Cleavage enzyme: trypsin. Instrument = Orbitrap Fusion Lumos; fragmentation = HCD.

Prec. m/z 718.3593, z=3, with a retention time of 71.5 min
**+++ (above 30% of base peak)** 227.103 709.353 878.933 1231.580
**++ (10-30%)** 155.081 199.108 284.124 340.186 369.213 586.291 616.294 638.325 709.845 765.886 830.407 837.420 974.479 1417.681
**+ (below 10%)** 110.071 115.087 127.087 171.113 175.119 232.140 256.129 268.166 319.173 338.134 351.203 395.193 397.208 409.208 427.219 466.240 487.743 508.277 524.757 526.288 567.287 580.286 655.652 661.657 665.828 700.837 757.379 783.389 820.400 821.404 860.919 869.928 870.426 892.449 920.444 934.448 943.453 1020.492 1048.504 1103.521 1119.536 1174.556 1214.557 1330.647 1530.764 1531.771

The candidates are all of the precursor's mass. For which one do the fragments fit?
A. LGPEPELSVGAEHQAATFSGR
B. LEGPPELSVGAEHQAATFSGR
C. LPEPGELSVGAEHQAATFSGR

Result: A, LGPEPELSVGAEHQAATFSGR. Matched b and y ions: 25 for A, 23 for B and 22 for C.

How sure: 0.99
Peak labels: 175.119 (y(1)) | 232.140 (y(2)) | 319.173 (y(3)) | 466.240 (y(4)) | 567.287 (y(5)) | 638.325 (y(6)) | 837.420 (y(8)) | 974.479 (y(9)) | 487.743 (y(9)²⁺) | 1103.521 (y(10)) | 1174.556 (y(11)) | 1231.580 (y(12)) | 616.294 (y(12)²⁺) | 1330.647 (y(13)) | 665.828 (y(13)²⁺) | 1417.681 (y(14)) | 1530.764 (y(15)) | 765.886 (y(15)²⁺) | 830.407 (y(16)²⁺) | 878.933 (y(17)²⁺) | 943.453 (y(18)²⁺) | 661.657 (y(19)³⁺) | 1020.492 (y(20)²⁺) | 171.113 (b(2)) | 268.166 (b(3)) | 397.208 (b(4)) | 820.400 (y(8)-NH3) | 1214.557 (y(12)-NH3) | 700.837 (y(14)-NH3²⁺) | 757.379 (y(15)-NH3²⁺) | 821.404 (y(16)-H2O²⁺) | 869.928 (y(17)-H2O²⁺) | 870.426 (y(17)-NH3²⁺) | 934.448 (y(18)-H2O²⁺) | 369.213 (a(4)) | 127.087 (internal GP-CO) | 155.081 (internal GP) | 199.108 (internal PE-CO) | 227.103 (internal PE) | 284.124 (internal GPE) | 340.186 (internal PEL) | 427.219 (internal PELS) | 526.288 (internal PELSV) | 110.071 (imm(H)) | 1531.771 (y(15) isotope)